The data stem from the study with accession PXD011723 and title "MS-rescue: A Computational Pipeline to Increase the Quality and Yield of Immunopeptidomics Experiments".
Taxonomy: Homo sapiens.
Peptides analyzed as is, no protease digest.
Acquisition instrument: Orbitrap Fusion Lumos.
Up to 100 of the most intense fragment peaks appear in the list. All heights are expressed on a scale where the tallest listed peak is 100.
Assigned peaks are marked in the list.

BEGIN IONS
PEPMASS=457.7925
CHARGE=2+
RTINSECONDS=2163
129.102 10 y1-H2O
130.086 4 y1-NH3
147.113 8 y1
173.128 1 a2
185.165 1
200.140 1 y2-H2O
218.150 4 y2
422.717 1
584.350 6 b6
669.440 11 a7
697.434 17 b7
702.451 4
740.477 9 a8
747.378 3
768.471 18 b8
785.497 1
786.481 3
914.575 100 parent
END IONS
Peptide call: SLRGIGLAK (strong, 90%); or KRGEIIAK (very weak, 5%)
Different peptides fit this precursor.
Modifications: none
Chemical formula: C40H75N13O11
Error: -0.5 ppm
Matched intensity: 93%
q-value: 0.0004
Organism: Homo sapiens
Neutral mass: 913.570 Da